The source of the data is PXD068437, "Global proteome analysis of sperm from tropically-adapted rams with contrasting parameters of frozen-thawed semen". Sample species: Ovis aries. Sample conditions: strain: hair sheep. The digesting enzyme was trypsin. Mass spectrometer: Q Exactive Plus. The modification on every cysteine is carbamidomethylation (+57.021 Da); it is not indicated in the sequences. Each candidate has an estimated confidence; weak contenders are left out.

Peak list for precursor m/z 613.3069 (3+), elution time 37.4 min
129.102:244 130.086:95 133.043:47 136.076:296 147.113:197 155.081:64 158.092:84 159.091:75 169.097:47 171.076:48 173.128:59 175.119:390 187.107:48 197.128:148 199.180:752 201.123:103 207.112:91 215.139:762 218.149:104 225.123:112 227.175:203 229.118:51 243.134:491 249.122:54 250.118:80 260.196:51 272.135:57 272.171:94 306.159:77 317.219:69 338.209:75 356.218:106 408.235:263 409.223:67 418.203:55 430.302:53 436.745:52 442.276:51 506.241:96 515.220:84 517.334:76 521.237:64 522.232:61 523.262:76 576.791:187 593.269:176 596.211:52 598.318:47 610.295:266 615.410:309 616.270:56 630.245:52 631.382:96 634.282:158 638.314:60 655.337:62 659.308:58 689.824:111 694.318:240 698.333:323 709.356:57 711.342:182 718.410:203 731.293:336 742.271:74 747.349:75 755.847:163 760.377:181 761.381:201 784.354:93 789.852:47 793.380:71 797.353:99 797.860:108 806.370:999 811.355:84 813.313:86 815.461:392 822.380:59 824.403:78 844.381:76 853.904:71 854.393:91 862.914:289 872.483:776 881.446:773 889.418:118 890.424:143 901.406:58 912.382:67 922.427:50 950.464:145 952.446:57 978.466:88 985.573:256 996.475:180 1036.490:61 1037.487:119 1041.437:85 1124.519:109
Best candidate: LLTDQDRN(+0.98)GLTSNFSR (0.99)
Modifications: deamidation on N8
Formula: C76H124N24O29
Calculated mass: 1836.8966 Da
Precursor error: +1.2 ppm
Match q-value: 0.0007
Neutral mass: 1836.899 Da
Order not fixed by the main ion series: Q5-D6, G9-L10, F14-S15
Annotated peaks: 158.092 [y1-NH3] | 175.119 [y1] | 199.180 [a2] | 227.175 [b2] | 409.223 [y3] | 506.241 [y4-NH3] | 515.220 [internal DQDR] | 523.262 [y4] | 576.791 [y10++] | 593.269 [y5-NH3] | 610.295 [y5] | 689.824 [y12-NH3++] | 694.318 [y6-NH3] | 698.333 [y12++] | 711.342 [y6] | 755.847 [y13++] | 797.860 [y14-NH3++] | 806.370 [y14++] | 853.904 [y15-H2O++] | 854.393 [y15-NH3++] | 862.914 [y15++] | 881.446 [y8] | 978.466 [y9-H2O] | 996.475 [y9]